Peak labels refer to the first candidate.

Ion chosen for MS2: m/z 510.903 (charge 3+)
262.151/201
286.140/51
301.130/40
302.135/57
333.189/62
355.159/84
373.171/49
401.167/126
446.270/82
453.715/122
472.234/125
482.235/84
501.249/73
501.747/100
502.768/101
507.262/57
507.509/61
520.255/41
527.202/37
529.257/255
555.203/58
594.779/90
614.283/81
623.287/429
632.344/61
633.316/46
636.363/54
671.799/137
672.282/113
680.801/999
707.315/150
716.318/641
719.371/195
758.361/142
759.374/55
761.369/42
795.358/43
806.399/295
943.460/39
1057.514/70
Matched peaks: 262.15 -> y_2 +SR; 333.19 -> y_3 +A; 446.27 -> y_4 +I; 632.34 -> y_6 +GE; 719.37 -> y_7 +S; 806.40 -> y_8 +S; 943.46 -> y_9 +H; 472.23 -> y_9++; 1057.51 -> y_11 +GG; 529.26 -> y_11++; 594.78 -> y_12++ +M; 623.29 -> y_13++ +G; 680.80 -> y_14++ +D; 716.32 -> y_15++ +A; 286.14 -> b_3 +VAD; 520.26 -> y_11-H2O++; 614.28 -> y_13-H2O++; 671.80 -> y_14-H2O++; 672.28 -> y_14-NH3++; 707.32 -> y_15-H2O++
Hits:
1. VADGMGGHSSGEIASR [secure, 99%]
Mods: none
Elemental formula: C60H99N21O24S
Theoretical neutral mass: 1529.6893 Da
Share of listed intensity explained: 74%
Bonds covered: 12 of 15
Protein match: Protein phosphatase 1 (pph1, Q1DAQ0)
Peptide ends: one end was not made by the enzyme
Order not shown by the fragments: G11-E12, S15-R16

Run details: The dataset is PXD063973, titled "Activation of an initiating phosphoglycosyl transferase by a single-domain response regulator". The sample derives from Myxococcus xanthus DK 1622. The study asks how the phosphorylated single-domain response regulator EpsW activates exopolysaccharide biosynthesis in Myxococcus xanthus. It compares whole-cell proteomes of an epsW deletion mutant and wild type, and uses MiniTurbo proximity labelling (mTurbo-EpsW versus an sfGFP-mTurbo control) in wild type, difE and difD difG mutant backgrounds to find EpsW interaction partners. Peptides were produced with trypsin as the protease. Fragmentation: HCD; instrument: Orbitrap Exploris 480.